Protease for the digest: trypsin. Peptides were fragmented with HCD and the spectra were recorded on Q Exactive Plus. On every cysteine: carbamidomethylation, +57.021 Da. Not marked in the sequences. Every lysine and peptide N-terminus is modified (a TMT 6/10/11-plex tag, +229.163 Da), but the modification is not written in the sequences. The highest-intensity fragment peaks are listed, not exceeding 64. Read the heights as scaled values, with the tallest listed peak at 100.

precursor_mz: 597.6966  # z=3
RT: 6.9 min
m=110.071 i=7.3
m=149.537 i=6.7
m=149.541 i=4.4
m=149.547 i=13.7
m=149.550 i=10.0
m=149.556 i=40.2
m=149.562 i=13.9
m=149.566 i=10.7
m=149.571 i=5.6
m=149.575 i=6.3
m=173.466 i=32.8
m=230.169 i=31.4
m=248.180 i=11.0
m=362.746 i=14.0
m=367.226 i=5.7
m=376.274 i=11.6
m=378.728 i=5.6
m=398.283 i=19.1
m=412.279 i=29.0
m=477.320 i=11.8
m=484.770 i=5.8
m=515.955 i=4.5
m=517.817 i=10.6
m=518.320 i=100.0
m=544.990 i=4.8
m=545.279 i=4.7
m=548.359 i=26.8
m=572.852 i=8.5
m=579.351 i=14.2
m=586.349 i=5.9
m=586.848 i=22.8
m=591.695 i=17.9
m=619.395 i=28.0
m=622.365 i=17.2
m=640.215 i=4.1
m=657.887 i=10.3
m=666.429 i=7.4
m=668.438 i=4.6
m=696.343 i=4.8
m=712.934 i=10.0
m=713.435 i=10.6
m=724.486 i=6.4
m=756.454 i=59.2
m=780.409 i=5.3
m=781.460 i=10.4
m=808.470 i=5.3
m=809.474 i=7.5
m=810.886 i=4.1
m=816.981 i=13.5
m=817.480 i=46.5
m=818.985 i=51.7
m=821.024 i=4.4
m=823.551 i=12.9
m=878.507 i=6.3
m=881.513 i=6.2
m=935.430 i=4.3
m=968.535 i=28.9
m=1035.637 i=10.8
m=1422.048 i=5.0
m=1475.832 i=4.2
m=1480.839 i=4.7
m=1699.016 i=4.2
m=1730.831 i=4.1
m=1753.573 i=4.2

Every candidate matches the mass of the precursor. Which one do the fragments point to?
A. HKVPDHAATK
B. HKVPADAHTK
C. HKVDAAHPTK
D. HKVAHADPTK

Candidate A. Ion types: b and y; matched: 19 for A, 11 for B, 11 for C and 11 for D.

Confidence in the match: very high
Interpreted peaks: 110.071 [H immonium], 230.169 [cleaved tag], 362.746 [b2^2+], 367.226 [b1], 376.274 [y1], 378.728 [y5^2+], 412.279 [b3^2+], 477.320 [y2], 484.770 [y7^2+], 518.320 [b5^2+], 548.359 [y3], 586.848 [b6^2+], 591.695 [p-H2O^3+], 619.395 [y4], 622.365 [b7^2+], 657.887 [b8^2+], 712.934 [y9^2+], 713.435 [y9^2+ isotope], 724.486 [b2], 756.454 [y5], 823.551 [b3], 968.535 [y7], 1035.637 [b5]